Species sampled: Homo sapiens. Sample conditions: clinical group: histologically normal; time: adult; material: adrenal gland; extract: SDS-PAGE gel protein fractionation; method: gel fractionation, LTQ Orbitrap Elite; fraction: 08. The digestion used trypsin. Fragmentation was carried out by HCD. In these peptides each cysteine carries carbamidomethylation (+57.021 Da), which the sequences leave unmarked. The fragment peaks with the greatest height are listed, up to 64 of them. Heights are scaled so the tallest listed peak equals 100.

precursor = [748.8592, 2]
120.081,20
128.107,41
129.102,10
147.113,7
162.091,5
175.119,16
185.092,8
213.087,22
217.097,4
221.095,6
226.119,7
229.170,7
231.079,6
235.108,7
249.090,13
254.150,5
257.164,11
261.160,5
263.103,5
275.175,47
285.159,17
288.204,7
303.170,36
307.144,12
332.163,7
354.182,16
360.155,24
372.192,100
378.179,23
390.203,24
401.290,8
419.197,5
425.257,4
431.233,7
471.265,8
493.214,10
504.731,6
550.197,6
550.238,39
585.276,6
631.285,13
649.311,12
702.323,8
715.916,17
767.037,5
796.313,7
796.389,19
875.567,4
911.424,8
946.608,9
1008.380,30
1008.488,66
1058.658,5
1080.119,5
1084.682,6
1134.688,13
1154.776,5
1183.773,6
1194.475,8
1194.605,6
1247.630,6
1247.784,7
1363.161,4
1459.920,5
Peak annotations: 147.113 y1 +K; 307.144 y2 +C; 378.179 y3 +A; 493.214 y4 +D; 550.238 y5 +G; 504.731 y9++; 303.170 b2 +[Acetyl]-LF; 390.203 b3 +S; 129.102 y1-H2O; 631.285 y6-H2O; 285.159 b2-H2O; 372.192 b3-H2O; 471.265 b4-H2O; 128.107 a1; 275.175 a2; 185.092 int. PD-CO; 213.087 int. PD; 217.097 int. FS-H2O; 235.108 int. FS; 263.103 int. DF; 360.155 int. PDF; 431.233 int. FSVP; 120.081 F immonium
Suggested sequence: [Acetyl]-LFSVPDFVGDACK
Confidence: 0.99
Chemical formula: C68H101N15O21S
Precursor error: +1.4 ppm
Intensity explained: 55%
Bonds covered: 8 of 12
From protein: Major vault protein (MVP, Q14764)
Precursor neutral mass: 1495.704 Da
Order not shown by the fragments: L1-F2, P5-V8